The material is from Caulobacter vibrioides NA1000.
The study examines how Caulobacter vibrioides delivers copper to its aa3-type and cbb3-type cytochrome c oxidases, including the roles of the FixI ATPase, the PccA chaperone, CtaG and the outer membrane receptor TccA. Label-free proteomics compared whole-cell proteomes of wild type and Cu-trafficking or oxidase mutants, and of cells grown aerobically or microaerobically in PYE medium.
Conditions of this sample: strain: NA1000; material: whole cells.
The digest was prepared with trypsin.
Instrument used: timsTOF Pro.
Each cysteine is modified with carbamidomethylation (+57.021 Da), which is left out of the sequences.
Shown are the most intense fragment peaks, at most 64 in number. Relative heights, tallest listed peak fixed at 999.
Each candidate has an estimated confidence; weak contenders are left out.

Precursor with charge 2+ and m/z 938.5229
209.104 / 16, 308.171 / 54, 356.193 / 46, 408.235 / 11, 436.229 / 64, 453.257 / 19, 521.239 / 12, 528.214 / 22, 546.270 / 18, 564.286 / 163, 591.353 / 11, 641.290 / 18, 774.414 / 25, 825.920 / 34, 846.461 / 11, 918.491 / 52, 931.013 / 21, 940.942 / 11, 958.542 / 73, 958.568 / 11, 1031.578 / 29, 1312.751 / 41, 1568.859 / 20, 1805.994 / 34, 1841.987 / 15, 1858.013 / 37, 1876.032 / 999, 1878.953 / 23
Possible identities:
1. AHVQQPLAIPETMSLLK: 99%
Formula: C84H142N22O24S
Theoretical neutral mass: 1875.0288 Da
Precursor error: +1.3 ppm
Share of listed intensity explained: 84%
Bond coverage: 7 of 16
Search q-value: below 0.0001
Source protein: Magnesium and cobalt efflux protein corC-like protein (CCNA_00369, A0A0H3C5Q3)
Position in protein: 283-299
Taxon: Caulobacter vibrioides
Observed mass: 1875.031 Da
Identified fragments:
209.104: b2
308.171: b3
356.193: VQQ internal
408.235: a4
436.229: b4
564.286: b5
591.353: y5
918.491: y8
958.542: b9
1031.578: y9
1312.751: y12
1568.859: y14
1876.032: precursor